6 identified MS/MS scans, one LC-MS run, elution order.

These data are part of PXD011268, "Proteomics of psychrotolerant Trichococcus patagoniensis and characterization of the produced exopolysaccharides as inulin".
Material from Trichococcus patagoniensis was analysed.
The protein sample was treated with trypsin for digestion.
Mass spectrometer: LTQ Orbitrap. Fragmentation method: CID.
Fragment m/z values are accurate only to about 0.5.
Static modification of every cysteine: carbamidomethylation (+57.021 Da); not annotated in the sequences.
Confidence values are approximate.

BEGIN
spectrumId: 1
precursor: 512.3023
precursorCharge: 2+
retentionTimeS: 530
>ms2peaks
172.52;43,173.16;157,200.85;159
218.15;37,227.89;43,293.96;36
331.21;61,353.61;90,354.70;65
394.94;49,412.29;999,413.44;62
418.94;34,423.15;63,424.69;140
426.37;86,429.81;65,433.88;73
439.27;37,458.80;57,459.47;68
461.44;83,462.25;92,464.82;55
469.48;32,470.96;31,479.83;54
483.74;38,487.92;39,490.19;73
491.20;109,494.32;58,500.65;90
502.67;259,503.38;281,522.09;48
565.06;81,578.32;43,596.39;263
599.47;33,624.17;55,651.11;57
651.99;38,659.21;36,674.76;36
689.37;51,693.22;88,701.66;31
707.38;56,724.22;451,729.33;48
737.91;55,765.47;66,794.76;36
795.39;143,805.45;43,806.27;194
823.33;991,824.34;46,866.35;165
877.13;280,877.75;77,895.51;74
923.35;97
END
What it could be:
1) TVVQHQIAK: near certain, 99%
Modifications: none
Peak identities: a2 173.16; b2 200.85; y2 218.15; y3 331.21; y7^2+ 412.29; p-18^2+ 503.38; b5 565.06; y5 596.39; b6 693.22; y6 724.22; b7 806.27; y7 823.33; y7 13C 824.34; b8 877.13

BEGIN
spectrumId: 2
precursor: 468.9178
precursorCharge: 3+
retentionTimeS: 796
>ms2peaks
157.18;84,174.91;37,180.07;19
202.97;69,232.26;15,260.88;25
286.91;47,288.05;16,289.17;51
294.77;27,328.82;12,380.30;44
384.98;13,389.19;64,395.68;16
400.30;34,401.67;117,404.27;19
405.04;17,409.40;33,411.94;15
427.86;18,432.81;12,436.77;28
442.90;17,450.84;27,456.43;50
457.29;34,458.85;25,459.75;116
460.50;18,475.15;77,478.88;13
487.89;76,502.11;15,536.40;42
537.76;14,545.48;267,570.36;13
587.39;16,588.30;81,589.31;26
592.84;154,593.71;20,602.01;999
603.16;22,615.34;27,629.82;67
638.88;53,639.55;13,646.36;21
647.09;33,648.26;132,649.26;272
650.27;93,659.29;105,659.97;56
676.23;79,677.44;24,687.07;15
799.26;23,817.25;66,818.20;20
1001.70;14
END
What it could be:
1) SDLDRTELAKEK: near certain, 99%
Modifications: none
Peak identities: a2 174.91; b2 202.97; y10^3+ 401.67; y4 475.15; y8^2+ 487.89; y9^2+ 545.48; y5 588.30; y5 13C 589.31; y10-18^2+ 592.84; y10^2+ 602.01; b11^2+ 629.82; y11^2+ 659.29; b7-18 799.26; b7 817.25; b7 13C 818.20

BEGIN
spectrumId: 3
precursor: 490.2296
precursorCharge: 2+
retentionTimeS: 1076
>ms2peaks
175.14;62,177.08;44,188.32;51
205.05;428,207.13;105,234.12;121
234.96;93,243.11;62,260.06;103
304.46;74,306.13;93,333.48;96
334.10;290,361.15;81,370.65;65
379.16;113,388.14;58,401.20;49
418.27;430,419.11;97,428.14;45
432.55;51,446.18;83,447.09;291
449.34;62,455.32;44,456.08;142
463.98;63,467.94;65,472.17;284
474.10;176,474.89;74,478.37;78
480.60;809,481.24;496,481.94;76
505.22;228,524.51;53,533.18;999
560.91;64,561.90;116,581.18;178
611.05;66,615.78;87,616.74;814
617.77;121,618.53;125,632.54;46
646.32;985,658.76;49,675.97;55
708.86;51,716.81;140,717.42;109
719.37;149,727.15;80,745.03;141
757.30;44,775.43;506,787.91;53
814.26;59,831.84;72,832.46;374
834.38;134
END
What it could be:
1) FGELDNER: near certain, 99%
Modifications: none
Peak identities: y1 175.14; a2 177.08; b2 205.05; a3 306.13; b3 334.10; y6^2+ 388.14; y3-17 401.20; y3 418.27; y3 13C 419.11; b4 447.09; p-18^2+ 481.24; y4 533.18; y5 646.32; y6-18 757.30; y6 775.43; y7-18 814.26; y7 832.46

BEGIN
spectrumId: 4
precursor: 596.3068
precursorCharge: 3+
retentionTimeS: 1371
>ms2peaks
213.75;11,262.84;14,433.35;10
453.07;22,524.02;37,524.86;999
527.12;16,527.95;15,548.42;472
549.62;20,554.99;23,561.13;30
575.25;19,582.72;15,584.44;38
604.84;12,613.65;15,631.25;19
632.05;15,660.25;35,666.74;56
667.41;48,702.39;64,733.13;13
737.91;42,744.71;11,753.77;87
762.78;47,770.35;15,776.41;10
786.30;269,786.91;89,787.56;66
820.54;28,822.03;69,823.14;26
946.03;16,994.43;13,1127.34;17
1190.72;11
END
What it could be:
1) VYAGTLQSGSYVQNATK: very likely, 90%
Modifications: none
Peak identities: b11-18^2+ 554.99; y5 561.13; y6 660.25; y15-18^2+ 753.77; y15^2+ 762.78

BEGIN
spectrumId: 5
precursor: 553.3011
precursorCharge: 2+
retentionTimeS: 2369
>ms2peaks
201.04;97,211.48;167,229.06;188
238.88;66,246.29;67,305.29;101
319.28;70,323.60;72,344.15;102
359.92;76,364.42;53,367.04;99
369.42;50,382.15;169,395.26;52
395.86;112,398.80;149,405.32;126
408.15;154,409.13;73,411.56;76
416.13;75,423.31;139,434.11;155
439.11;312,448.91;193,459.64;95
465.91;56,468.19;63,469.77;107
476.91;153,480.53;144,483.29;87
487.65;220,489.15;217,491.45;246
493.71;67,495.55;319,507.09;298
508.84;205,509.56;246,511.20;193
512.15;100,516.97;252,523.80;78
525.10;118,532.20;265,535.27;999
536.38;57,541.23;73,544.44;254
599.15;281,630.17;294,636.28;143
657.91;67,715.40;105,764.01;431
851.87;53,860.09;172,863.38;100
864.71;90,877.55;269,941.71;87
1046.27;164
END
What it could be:
1) DILQEFNVK: near certain, 99%
Modifications: none
Peak identities: a2 201.04; b2 229.06; y3 359.92; y7^2+ 439.11; y8^2+ 495.55; y4 507.09; p-18^2+ 544.44; b5 599.15; y5 636.28; y6 764.01; b7 860.09; y7 877.55

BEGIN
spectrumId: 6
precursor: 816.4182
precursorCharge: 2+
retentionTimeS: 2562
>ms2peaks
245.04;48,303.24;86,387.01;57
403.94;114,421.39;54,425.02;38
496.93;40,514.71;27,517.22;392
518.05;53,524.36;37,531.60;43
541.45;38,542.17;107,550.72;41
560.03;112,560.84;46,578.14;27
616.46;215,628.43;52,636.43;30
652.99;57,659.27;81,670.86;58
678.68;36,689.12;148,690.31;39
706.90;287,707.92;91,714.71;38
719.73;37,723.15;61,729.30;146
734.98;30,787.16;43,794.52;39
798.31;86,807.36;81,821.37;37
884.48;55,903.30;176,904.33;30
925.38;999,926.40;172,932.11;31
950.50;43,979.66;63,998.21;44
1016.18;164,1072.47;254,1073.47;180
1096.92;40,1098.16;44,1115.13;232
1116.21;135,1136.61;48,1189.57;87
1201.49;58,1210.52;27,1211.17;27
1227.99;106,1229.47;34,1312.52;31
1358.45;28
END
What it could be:
1) EGDEEFPVLVITQR: near certain, 99%
Modifications: none
Peak identities: y2 303.24; y3-17 387.01; y3 403.94; y4 517.22; y4 13C 518.05; b5-18 542.17; b5 560.03; b5 13C 560.84; y5 616.46; b6-18 689.12; b6-18 13C 690.31; b6 706.90; b6 13C 707.92; y6 729.30; p-18^2+ 807.36; b8 903.30; b8 13C 904.33; y8 925.38; y8 13C 926.40; b9-18 998.21; b9 1016.18; y9 1072.47; y9 13C 1073.47; b10 1115.13; b10 13C 1116.21; y10 1201.49; b11-18 1210.52